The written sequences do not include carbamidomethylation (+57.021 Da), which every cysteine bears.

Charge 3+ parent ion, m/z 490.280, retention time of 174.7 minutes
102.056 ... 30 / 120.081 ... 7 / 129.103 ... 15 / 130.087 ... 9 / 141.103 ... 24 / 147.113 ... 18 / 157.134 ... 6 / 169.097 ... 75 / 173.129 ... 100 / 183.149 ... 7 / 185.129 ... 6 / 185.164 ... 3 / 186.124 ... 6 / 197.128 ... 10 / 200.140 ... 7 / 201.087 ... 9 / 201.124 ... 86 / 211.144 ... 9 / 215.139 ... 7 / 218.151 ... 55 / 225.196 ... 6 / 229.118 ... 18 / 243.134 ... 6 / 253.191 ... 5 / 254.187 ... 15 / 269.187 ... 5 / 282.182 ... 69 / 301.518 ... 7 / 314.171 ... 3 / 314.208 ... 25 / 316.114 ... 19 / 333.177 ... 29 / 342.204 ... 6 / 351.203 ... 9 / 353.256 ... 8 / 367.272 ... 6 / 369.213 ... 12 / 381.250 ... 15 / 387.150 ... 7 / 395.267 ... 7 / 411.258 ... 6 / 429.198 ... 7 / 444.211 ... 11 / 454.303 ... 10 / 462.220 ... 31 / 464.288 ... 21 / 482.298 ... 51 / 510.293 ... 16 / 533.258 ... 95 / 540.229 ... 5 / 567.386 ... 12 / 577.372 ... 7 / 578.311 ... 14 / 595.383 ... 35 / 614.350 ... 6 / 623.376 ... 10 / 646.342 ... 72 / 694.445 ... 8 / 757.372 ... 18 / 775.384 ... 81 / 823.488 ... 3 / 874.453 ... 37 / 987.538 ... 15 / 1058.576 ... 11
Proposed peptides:
#1 SLLPAIVELAEDAK: 99%
Molecular formula: C66H113N15O22
Cleavages seen: 12 of 13
Termini: one end was not made by the enzyme
Peak assignments:
102.056 ... 30 (imm(E)) / 120.081 ... 7 (?) / 129.103 ... 15 (y1-H2O) / 130.087 ... 9 (y1-NH3) / 141.103 ... 24 (PA-CO internal) / 147.113 ... 18 (y1) / 157.134 ... 6 (AI-CO internal) / 169.097 ... 75 (PA internal) / 173.129 ... 100 (a2) / 183.149 ... 7 (LP-CO internal) / 185.129 ... 6 (AI internal) / 185.164 ... 3 (?) / 186.124 ... 6 (?) / 197.128 ... 10 (?) / 200.140 ... 7 (y2-H2O) / 201.087 ... 9 (AE internal) / 201.124 ... 86 (b2) / 211.144 ... 9 (LP internal) / 215.139 ... 7 (EL-CO internal) / 218.151 ... 55 (y2) / 225.196 ... 6 (?) / 229.118 ... 18 (VE internal) / 243.134 ... 6 (EL internal) / 253.191 ... 5 (?) / 254.187 ... 15 (?) / 269.187 ... 5 (?) / 282.182 ... 69 (LPA internal) / 301.518 ... 7 (?) / 314.171 ... 3 (ELA internal) / 314.208 ... 25 (b3) / 316.114 ... 19 (AED internal) / 333.177 ... 29 (y3) / 342.204 ... 6 (IVE internal) / 351.203 ... 9 (?) / 353.256 ... 8 (?) / 367.272 ... 6 (?) / 369.213 ... 12 (?) / 381.250 ... 15 (PAIV internal) / 387.150 ... 7 (AEDA internal) / 395.267 ... 7 (LLPA internal) / 411.258 ... 6 (b4) / 429.198 ... 7 (LAED internal) / 444.211 ... 11 (y4-H2O) / 454.303 ... 10 (a5) / 462.220 ... 31 (y4) / 464.288 ... 21 (b5-H2O) / 482.298 ... 51 (b5) / 510.293 ... 16 (PAIVE internal) / 533.258 ... 95 (y5) / 540.229 ... 5 (?) / 567.386 ... 12 (a6) / 577.372 ... 7 (b6-H2O) / 578.311 ... 14 (?) / 595.383 ... 35 (b6) / 614.350 ... 6 (?) / 623.376 ... 10 (PAIVEL internal) / 646.342 ... 72 (y6) / 694.445 ... 8 (b7) / 757.372 ... 18 (y7-H2O) / 775.384 ... 81 (y7) / 823.488 ... 3 (b8) / 874.453 ... 37 (y8) / 987.538 ... 15 (y9) / 1058.576 ... 11 (y10)

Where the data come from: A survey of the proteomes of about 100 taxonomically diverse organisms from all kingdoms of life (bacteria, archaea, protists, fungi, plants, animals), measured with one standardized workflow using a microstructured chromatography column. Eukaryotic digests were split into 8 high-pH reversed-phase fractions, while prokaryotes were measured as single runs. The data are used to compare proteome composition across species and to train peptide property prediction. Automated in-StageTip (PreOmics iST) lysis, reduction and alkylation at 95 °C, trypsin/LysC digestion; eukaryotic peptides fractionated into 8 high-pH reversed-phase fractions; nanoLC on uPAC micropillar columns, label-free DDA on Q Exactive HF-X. Recorded for this sample: organism: Gallus gallus; fraction: high-pH fraction 7. The proteins had been digested by trypsin. The fragmentation method was HCD.